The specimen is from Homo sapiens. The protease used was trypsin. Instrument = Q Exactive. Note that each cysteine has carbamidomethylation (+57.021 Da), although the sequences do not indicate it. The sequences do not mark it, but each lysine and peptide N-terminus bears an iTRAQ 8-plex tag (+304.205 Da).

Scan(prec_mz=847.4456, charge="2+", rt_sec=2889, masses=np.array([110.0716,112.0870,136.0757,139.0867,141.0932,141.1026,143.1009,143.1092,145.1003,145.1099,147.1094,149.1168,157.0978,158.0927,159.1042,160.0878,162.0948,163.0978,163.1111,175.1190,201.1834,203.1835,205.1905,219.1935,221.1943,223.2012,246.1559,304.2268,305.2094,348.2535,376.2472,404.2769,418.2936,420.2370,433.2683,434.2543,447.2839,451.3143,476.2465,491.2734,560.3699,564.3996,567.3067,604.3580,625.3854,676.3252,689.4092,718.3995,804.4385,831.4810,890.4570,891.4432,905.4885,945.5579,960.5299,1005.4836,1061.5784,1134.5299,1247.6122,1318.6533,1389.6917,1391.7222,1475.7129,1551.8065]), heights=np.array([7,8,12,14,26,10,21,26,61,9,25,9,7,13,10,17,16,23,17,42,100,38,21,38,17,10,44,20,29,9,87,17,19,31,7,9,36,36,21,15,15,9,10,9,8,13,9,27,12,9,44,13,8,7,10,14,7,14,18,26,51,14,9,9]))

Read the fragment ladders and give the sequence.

In neutral form, the 2+ precursor at m/z 847.4456 has a mass of 1692.877 Da.

Reading the y ions from the C-terminus, with water plus a proton (19.018) as the start:
y1 175.1190: +156.1012 = R
y2 246.1559: +71.0369 = A
y4 476.2465: +230.0906 = possibly E + T, or M + V
y6 676.3252: +200.0787 = possibly A + E
y8 890.4570: +214.1318 = possibly L/I + T
y9 1005.4836: +115.0266 = D
y10 1134.5299: +129.0463 = E
y11 1247.6122: +113.0823 = L/I
y12 1318.6533: +71.0411 = A
Between the last y ion and the whole peptide (MH+): 375.23 = A with the terminal +304.21

b ions in order from the N-terminus, measured from a proton (1.007):
b1 376.2472: +375.2399 = A with the terminal +304.21
b2 447.2839: +71.0367 = A
b3 560.3699: +113.0860 = L/I
b4 689.4092: +129.0393 = E
b5 804.4385: +115.0293 = D
b6 905.4885: +101.0500 = T

b 905.4885 plus y 676.3252 differs from the neutral mass plus two protons by 113.08 = L/I

What the steps support is AALEDTL(200.0787 Da)(230.0906 Da)AR; they leave the rest open. I and L are not distinguished.

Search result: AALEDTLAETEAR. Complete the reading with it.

200.0787 = AE (calculated 200.080)
230.0906 = TE (calculated 230.090)
Its calculated mass is 1692.884 Da, and the precursor gives 1692.877.

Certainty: near certain
Peak assignments: b1 (376.2472), y8 (890.4570), y2 (246.1559), y1 (175.1190), b2 (447.2839), y12 (1318.6533), y4 (476.2465), y11 (1247.6122), b3 (560.3699), y9 (1005.4836), y10 (1134.5299), y1-NH3 (158.0927), y6 (676.3252), b5 (804.4385), b4 (689.4092), a1 (348.2535), b6 (905.4885), immonium R-NH3 (112.0870)